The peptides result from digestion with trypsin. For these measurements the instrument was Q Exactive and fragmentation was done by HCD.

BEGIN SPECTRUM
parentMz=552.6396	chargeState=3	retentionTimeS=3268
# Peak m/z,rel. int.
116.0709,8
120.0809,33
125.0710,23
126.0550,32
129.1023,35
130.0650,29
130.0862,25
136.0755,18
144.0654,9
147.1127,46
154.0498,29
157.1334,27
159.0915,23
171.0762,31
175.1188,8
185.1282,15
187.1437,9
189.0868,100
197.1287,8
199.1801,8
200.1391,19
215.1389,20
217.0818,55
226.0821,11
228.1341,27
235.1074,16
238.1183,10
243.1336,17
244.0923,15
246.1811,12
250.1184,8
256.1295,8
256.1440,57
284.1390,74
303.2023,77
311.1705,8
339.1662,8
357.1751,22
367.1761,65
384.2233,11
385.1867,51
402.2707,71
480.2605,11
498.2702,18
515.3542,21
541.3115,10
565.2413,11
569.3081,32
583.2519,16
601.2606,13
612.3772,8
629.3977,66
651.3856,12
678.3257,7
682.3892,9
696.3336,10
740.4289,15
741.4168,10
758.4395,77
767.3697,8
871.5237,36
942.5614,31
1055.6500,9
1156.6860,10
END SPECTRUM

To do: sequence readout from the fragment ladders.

A neutral mass of 1654.897 Da follows from the precursor at m/z 552.6396 with charge 3+.

y fragments, read from the C-terminus, starting with one water and one proton (19.018):
y1 147.1127: +128.0949 = K
y2 246.1811: +99.0684 = V
y3 303.2023: +57.0212 = G
y4 402.2707: +99.0684 = V
y5 515.3542: +113.0835 = L/I
y6 629.3977: +114.0435 = N
y7 758.4395: +129.0418 = E
y8 871.5237: +113.0842 = L/I
y9 942.5614: +71.0377 = A
y10 1055.6500: +113.0886 = L/I
y11 1156.6860: +101.0360 = T
Between the last y ion and the whole peptide (MH+): 499.22 = unidentified residues

Take a proton (1.007) as the start and read the b series from the N-terminus:
b2 217.0818: +216.0745 = a gap consistent with D + T, or E + S
b(n) 601.2606: +384.1788 = unidentified residues

b 217.0818 plus y 1156.6860 differs from the neutral mass plus two protons by 283.14 = a gap consistent with P + W

Together the steps give <216.0745><283.14>TLALENLVGVK, with each open stretch written as its mass. L = Leu or Ile.

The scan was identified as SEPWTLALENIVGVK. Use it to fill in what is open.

216.0745: SE, 216.075 by calculation
283.14: PW, 283.132 by calculation
The peptide's calculated mass is 1654.893 Da.

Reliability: firm, 99%
Assigned peaks:
189.0868 a2
303.2023 y3
758.4395 y7
284.1390 PW internal
402.2707 y4
629.3977 y6
367.1761 PWT-H2O internal
256.1440 PW-CO internal
217.0818 b2
385.1867 PWT internal
147.1127 y1
871.5237 y8
129.1023 y1-H2O
569.3081 PWTLA internal
942.5614 y9
157.1334 LA-CO internal
228.1341 NI internal
130.0862 y1-NH3
159.0915 immonium W
357.1751 LEN internal
515.3542 y5
215.1389 TL internal
200.1391 NI-CO internal
498.2702 PWTL internal
243.1336 LE internal
583.2519 b5-H2O
185.1282 LA internal
740.4289 y7-H2O
244.0923 EN internal
601.2606 b5
246.1811 y2
384.2233 NIVG internal
226.0821 EN-H2O internal
1156.6860 y11
696.3336 b6-H2O
741.4168 y7-NH3
682.3892 PWTLAL internal
187.1437 TL-CO internal
1055.6500 y10
339.1662 LEN-H2O internal
612.3772 y6-NH3
767.3697 b7-H2O
197.1287 TL-H2O internal